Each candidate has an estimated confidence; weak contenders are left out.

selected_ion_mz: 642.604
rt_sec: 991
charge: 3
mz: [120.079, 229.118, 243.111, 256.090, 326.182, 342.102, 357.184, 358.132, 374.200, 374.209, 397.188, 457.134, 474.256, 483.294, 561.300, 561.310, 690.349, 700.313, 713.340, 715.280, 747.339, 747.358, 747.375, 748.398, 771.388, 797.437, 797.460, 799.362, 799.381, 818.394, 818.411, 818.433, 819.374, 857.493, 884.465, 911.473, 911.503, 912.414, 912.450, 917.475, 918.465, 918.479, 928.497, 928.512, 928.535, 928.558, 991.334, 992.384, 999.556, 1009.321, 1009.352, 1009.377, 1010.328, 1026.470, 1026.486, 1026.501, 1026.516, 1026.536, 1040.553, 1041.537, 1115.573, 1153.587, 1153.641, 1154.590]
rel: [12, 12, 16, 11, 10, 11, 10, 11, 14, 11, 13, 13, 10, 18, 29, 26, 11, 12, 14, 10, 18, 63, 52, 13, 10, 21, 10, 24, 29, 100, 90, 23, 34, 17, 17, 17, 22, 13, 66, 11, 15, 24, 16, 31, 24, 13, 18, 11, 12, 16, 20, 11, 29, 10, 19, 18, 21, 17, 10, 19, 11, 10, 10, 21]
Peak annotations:
* 561.30 = y5
* 690.35 = y6 +E
* 747.36 = y7 +G
* 818.39 = y8 +A
* 917.48 = y9 +V
* 1009.35 = b9
* 991.33 = b9-H2O
* 120.08 = imm. F
Assignment: EDDDFDSNAVAGESALDR
Assignment confidence: highly likely
Elemental formula: C77H116N22O36
Bond coverage: 5 of 17
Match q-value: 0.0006
Organism: Homo sapiens
Observed mass: 1924.790 Da

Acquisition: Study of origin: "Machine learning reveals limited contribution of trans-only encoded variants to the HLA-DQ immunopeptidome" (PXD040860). Organism: Homo sapiens. Experimental condition: run type: fraction series; strain: IHW09090; material: HLA-homozygous B lymphoblastoid cells; medium: RPMI with 15% fetal bovine serum and sodium pyruvate; extract: HLA-DQ-bound peptides (SPVL3 antibody affinity eluate); fraction: RP-HPLC fraction 19. Digestion: none; peptides measured without protease treatment. Data acquired on TripleTOF 5600.